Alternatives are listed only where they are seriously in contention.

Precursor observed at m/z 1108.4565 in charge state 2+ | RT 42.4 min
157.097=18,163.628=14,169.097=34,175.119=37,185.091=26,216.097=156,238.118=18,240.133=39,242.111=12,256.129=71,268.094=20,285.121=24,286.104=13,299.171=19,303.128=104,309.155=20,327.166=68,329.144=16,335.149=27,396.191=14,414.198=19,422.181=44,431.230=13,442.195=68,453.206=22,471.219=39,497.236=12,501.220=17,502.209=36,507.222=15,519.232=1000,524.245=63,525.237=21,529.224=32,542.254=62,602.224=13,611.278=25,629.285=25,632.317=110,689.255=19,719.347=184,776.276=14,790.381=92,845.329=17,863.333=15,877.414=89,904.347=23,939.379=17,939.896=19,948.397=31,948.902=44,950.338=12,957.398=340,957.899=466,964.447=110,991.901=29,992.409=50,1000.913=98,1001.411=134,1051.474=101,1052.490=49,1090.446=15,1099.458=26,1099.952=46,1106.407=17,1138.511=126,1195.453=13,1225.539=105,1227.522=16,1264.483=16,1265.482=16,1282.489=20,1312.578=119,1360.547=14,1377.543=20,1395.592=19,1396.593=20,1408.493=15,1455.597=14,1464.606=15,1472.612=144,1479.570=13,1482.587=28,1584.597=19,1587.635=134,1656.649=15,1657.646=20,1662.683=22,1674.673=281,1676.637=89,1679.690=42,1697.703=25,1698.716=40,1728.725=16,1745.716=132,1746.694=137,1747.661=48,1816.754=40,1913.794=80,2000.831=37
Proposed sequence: SQSPAASDC(+57.02)SSSSSSASLPSC(+57.02)R (0.99)
Chemical formula: C83H138N28O39S2; Calculated mass: 2214.9117 Da; Precursor mass error: -6.0 ppm; Cleavages seen: 20 of 21; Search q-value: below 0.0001; Observed mass: 2214.898 Da
Matched peaks:
157.097 → int SP-CO
169.097 → int PA
175.119 → y1
185.091 → int SP
216.097 → b2
238.118 → int SPA-H2O
240.133 → int PAA
256.129 → int SPA
285.121 → b3-H2O
286.104 → b3-NH3
303.128 → b3
327.166 → int SPAA
335.149 → y2
422.181 → y3
442.195 → int PAASD
453.206 → b5-H2O
471.219 → b5
501.220 → y4-H2O
502.209 → y4-NH3
519.232 → y4
524.245 → b6-H2O
542.254 → b6
602.224 → int PAASDC(+57.02)
611.278 → b7-H2O
629.285 → b7
632.317 → y5
719.347 → y6
790.381 → y7
877.414 → y8
904.347 → b9
948.397 → y19-H2O^2
948.902 → y19-H2O^2 M+1
957.398 → y19^2
957.899 → y19^2 M+1
964.447 → y9
991.901 → y20-H2O^2
992.409 → y20-NH3^2
1000.913 → y20^2
1001.411 → y20^2 M+1
1051.474 → y10
1099.458 → p-H2O^2
1099.952 → p-NH3^2
1138.511 → y11
1225.539 → y12
1312.578 → y13
1455.597 → y14-NH3
1472.612 → y14
1479.570 → b16-H2O
1584.597 → b17
1587.635 → y15
1656.649 → y16-H2O
1657.646 → y16-NH3
1674.673 → y16
1679.690 → b18-H2O
1697.703 → b18
1698.716 → b18 M+1
1745.716 → y17
1816.754 → y18
1913.794 → y19
2000.831 → y20

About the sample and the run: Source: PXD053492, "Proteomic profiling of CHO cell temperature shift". The sample comes from Cricetulus griseus. The study asks how lowering culture temperature changes the proteome of a monoclonal antibody-producing CHO-K1 cell line. Shake-flask cultures were grown at 37 °C, and after 48 h some flasks were shifted to 31 °C while the others stayed at 37 °C. Cells were sampled for label-free LC-MS/MS proteomics. The sample: strain: CHO-K1 (monoclonal antibody producing); material: cells; medium: SFM-II; treatment: temperature shift to 31 °C. Enzyme used for proteolysis: trypsin. The instrument was Orbitrap Eclipse, and the fragmentation method was HCD.